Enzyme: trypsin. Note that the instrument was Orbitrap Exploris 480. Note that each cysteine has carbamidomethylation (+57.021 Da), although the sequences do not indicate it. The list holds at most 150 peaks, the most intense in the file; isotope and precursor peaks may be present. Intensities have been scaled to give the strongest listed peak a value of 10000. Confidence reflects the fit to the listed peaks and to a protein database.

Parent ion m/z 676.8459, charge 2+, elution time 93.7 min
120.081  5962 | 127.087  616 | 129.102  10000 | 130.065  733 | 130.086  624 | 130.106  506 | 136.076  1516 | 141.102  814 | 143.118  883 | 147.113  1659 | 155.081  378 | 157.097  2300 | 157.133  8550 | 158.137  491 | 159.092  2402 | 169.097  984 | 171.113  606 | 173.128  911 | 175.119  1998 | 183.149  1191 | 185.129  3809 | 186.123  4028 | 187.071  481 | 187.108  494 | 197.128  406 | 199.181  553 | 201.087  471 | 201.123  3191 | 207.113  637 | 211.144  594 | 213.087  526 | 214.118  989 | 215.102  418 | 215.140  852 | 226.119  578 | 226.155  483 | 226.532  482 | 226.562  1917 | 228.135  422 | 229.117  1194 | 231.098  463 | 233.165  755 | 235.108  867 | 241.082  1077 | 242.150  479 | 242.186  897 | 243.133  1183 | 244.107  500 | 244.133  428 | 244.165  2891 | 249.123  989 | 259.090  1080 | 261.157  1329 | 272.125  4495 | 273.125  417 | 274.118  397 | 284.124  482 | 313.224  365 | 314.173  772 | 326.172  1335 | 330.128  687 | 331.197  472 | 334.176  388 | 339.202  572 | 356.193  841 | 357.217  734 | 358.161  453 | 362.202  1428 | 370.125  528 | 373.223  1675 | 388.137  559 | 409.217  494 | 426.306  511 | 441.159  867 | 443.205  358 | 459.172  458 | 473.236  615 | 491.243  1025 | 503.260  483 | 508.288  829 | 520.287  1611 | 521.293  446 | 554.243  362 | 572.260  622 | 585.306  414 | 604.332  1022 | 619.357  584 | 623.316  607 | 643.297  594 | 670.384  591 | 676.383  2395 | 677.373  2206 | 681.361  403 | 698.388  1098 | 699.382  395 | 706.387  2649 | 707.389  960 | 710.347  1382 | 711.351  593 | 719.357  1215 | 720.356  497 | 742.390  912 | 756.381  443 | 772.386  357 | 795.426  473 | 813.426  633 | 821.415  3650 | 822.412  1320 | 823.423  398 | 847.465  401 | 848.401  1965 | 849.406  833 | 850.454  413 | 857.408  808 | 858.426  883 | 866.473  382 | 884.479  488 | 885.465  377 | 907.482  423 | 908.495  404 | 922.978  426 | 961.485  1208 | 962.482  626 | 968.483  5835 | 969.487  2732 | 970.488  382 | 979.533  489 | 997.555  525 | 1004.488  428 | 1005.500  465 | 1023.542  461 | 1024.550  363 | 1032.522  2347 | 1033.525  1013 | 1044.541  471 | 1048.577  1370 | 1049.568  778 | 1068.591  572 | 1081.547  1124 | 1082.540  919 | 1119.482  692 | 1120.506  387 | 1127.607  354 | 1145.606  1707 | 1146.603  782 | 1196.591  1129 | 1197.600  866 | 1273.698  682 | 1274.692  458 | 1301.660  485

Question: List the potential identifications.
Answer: GVDIFDSVFPTR
P(correct): 99%
Alternatives: -

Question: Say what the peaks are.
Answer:
ion	m/z
imm(F)	120.08
a2	129.10
a2 M+1	130.11
b2	157.10
y1	175.12
a3	244.13
b3	272.13
b3 M+1	273.13
int SVF	334.18
y3-NH3	356.19
y3	373.22
y4-NH3	503.26
y4	520.29
y4 M+1	521.29
y5	619.36
y6	706.39
y6 M+1	707.39
y7	821.42
y7 M+1	822.41
y7 M+2	823.42
y8	968.48
y8 M+1	969.49
y8 M+2	970.49
y10	1196.59
y10 M+1	1197.60

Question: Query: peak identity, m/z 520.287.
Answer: The ion observed at m/z 520.287 is y4. It represents the last 4 residues (FPTR), charge 1+.